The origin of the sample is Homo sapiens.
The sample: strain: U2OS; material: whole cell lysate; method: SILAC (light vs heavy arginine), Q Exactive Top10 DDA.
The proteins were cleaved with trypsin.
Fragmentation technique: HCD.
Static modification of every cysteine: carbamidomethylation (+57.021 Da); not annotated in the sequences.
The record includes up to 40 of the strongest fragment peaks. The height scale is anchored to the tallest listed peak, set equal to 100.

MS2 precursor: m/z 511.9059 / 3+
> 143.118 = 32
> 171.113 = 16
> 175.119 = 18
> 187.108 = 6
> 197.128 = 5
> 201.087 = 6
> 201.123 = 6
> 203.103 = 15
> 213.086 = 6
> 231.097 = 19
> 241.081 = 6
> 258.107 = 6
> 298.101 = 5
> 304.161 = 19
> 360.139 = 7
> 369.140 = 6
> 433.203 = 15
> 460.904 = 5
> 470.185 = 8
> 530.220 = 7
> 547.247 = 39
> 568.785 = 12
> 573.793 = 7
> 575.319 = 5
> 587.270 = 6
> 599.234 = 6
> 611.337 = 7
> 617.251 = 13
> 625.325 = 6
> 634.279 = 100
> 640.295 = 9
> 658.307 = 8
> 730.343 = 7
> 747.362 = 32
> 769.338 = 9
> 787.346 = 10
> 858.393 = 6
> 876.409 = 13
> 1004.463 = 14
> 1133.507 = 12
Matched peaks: a2 = 143.118; b2 = 171.113; y1 = 175.119; AE internal = 201.087; VT internal = 201.123; TE-28 internal = 203.103; TE-18 internal = 213.086; TE internal = 231.097; Q(deam)GA internal = 258.107; y2 = 304.161; TEQ(deam) internal = 360.139; y3 = 433.203; y4-17 = 530.220; y4 = 547.247; b6 = 587.270; y5-17 = 617.251; y5 = 634.279; b7-18 = 640.295; b7 = 658.307; y6-17 = 730.343; y6 = 747.362; b8-18 = 769.338; b8 = 787.346; y7-18 = 858.393; y7 = 876.409; y9 = 1004.463; y10 = 1133.507
Match: AVTEQ(deam)GAELSNEER, 0.99
Formula: C61H100N18O28 | Precursor mass error: +0.3 ppm | Bond coverage: 11 of 13 | Protein match: 14-3-3 protein theta (YWHAQ, P27348) | Location: 28-41 | Neutral mass: 1532.696 Da | Residues whose order the peaks leave open: A1-V2, T3-E4